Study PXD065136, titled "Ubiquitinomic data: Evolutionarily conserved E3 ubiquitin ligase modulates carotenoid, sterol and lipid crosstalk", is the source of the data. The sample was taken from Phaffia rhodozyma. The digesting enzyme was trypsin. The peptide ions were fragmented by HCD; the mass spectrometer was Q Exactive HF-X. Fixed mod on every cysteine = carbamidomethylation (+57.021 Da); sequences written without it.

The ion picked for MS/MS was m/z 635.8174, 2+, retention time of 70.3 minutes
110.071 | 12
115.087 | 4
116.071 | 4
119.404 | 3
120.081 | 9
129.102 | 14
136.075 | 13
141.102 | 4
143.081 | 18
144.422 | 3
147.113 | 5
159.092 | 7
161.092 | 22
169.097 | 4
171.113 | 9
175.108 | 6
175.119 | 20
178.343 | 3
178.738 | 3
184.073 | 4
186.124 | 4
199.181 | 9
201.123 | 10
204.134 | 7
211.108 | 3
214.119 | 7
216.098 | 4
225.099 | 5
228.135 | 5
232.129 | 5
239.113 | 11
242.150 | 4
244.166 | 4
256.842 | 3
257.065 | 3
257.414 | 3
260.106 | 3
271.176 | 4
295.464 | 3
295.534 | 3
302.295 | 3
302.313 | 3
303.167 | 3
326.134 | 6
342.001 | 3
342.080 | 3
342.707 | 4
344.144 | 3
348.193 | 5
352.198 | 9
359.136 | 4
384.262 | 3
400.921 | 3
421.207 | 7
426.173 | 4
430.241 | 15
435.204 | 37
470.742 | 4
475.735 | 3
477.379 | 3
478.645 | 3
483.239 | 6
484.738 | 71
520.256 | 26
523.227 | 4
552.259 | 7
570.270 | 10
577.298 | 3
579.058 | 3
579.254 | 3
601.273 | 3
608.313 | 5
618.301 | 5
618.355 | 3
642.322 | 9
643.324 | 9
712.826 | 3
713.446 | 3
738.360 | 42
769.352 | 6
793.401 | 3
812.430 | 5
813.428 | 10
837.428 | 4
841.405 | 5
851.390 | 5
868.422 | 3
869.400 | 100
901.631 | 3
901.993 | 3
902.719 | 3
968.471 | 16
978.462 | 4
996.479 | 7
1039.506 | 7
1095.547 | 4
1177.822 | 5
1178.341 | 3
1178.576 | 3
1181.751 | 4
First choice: THLMSPAMVAAAA (prob. 99%)
Modifications: none; Chemical formula: C54H91N15O16S2; Precursor error: -0.6 ppm; Bond coverage: 9 of 12; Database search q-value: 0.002; Protein: 3-isopropylmalate dehydratase (A0A0F7SJE7); Location: 459-471; Termini: one end was not made by the enzyme
Ion assignments:
m/z 161.09: y_2
m/z 232.13: y_3
m/z 303.17: y_4
m/z 239.11: b_2
m/z 352.20: b_3
m/z 483.24: b_4
m/z 570.27: b_5
m/z 738.36: b_7
m/z 869.40: b_8
m/z 435.20: b_8²⁺
m/z 968.47: b_9
m/z 484.74: b_9²⁺
m/z 1039.51: b_10
m/z 520.26: b_10²⁺
m/z 143.08: y_2-H2O
m/z 214.12: y_3-H2O
m/z 552.26: b_5-H2O
m/z 851.39: b_8-H2O
m/z 475.74: b_9-H2O²⁺
m/z 841.41: a_8
m/z 141.10: int PA-CO
m/z 169.10: int PA
m/z 171.11: int VA
m/z 242.15: int VAA
m/z 110.07: Imm-H